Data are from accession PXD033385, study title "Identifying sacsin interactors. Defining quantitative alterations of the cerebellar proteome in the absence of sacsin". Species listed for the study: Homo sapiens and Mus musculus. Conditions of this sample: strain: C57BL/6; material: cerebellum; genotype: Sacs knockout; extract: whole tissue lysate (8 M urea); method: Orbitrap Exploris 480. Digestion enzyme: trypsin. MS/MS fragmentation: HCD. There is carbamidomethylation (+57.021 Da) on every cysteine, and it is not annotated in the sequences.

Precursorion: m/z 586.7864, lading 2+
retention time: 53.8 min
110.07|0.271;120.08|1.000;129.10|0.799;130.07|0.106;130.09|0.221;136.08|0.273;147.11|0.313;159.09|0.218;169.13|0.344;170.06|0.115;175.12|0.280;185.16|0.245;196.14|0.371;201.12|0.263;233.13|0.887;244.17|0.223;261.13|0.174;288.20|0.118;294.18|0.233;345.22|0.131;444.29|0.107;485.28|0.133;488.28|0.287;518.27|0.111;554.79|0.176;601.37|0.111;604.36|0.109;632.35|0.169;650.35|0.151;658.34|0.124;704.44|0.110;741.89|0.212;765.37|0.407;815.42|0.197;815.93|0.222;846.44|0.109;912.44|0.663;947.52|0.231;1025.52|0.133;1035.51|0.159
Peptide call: M[Oxidation]LFDEVQFK 99%
Modified residues: oxidation on M1 | Elemental formula: C54H81N11O16S | Backbone bonds with an ion: 6 of 8 | Protein match: Nesprin-1 (Syne1, Q6ZWR6) | Position in protein: 7605-7613 | Measured neutral mass: 1171.558 Da
Fragment annotation: {"F immonium": 120.08, "y1-18": 129.10, "y1-17": 130.09, "y1": 147.11, "a2": 233.13, "b2": 261.13, "y2": 294.18, "y5-18": 632.35, "y5": 650.35, "y6": 765.37, "y7": 912.44, "y8": 1025.52}